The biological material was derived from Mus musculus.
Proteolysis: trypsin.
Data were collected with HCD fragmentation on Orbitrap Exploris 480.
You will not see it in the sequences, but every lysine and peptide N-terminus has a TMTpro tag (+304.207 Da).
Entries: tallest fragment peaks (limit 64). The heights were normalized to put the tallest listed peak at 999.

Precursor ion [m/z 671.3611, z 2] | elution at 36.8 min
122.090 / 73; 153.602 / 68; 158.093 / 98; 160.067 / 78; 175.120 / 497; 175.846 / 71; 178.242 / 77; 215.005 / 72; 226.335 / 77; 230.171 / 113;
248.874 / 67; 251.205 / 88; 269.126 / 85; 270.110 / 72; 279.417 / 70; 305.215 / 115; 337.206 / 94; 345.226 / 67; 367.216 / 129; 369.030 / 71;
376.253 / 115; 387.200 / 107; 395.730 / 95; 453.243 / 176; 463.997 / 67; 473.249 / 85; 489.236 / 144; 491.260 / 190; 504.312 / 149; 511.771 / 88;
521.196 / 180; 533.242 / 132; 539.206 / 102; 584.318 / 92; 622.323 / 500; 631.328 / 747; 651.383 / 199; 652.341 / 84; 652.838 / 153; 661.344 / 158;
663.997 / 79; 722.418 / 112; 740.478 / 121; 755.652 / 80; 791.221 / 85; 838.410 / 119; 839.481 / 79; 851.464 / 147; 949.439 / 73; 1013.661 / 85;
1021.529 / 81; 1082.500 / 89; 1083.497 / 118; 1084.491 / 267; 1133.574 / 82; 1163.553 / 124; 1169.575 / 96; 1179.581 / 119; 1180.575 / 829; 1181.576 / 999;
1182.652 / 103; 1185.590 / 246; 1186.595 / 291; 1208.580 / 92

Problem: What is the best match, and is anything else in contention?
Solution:
  AQFAESTQR (confidence 99%)

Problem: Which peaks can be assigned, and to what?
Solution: 175.120 (y1), 651.383 (b3), 491.260 (y4), 504.312 (b2), 851.464 (b5), 838.410 (y7), 305.215 (whole tag), 376.253 (b1), 722.418 (b4), 387.200 (y3-17), 158.093 (y1-17), 473.249 (y4-18), 1021.529 (b7-18), 949.439 (y8-17)

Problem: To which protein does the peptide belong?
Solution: E3 UFM1-protein ligase 1 (Ufl1, Q8CCJ3), residues 18 to 26.